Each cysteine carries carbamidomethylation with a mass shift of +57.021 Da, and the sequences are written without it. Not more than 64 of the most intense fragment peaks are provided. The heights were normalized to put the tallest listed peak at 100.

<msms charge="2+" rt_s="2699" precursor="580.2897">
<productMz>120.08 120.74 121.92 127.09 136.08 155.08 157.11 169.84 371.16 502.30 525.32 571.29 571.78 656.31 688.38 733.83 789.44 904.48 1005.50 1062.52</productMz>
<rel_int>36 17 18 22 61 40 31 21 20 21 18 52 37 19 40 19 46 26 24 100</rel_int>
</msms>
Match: PGTDTWEVVR, probability 99%
Formula: C51H78N14O17
Theoretical neutral mass: 1158.5669 Da
Backbone bonds with an ion: 5 of 9
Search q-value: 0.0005
Order taken from the database: T3-D4, E7-R10
Fragment annotation:
127.09 a2+
155.08 b2+
371.16 b4+
502.30 y4+
571.29 precursor-H2O++
571.78 precursor-NH3++
688.38 y5+
1005.50 y8+
1062.52 y9+

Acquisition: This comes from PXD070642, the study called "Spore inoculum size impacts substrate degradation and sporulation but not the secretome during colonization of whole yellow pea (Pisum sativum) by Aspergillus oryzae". Species listed for the study: Lathyrus oleraceus and Aspergillus oryzae RIB40. Experimental condition: material: aqueous extract of colonized pea; time: 7 days; medium: whole yellow pea (solid-state fermentation). The digestion used trypsin. Instrument for these spectra: Orbitrap Exploris 480.